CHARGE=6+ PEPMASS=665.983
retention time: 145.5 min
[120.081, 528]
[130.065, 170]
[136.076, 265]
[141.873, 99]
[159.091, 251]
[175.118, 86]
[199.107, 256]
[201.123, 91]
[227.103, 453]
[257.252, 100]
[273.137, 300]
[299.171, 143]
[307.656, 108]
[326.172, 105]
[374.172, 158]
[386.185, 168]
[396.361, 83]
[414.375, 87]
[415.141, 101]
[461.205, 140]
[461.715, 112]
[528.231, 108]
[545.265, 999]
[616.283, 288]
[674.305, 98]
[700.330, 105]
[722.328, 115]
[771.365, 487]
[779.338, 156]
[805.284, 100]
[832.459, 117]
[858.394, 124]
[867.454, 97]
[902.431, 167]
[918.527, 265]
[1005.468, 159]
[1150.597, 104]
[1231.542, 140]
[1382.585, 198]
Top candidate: LHDNQNGWSGDSAPVELILSDETLPAPEFSPEPESGR 0.90
PTMs: none
Monoisotopic mass: 3989.8555 Da
Cleavages seen: 11 of 36
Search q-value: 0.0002
Organism: Homo sapiens
Order not fixed by the main ion series: L1-N6, W8-A13, P14-L24, P25-A26, P27-E28, P33-G36
Ions assigned: 120.081 (imm(F)), 159.091 (imm(W)), 175.118 (y1+), 199.107 (PE-CO internal), 201.123 (LS internal), 227.103 (PE internal), 273.137 (y5++), 326.172 (PVE internal), 374.172 (PEF internal), 386.185 (y7++), 461.205 (PEFS internal), 528.231 (y5-NH3+), 545.265 (y5+), 616.283 (y11++), 674.305 (y6+), 700.330 (y13++), 722.328 (b6+), 771.365 (y7+), 779.338 (b7+), 858.394 (y8+), 1005.468 (y9+), 1231.542 (y11+), 1382.585 (b13+)

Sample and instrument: The sample comes from Homo sapiens. The sample: material: L-PRF conditioned medium; extract: conditioned medium, 3 kDa ultrafiltration. Proteins were subjected to digestion with trypsin. Precursors were fragmented using HCD; instrument: LTQ Orbitrap Elite.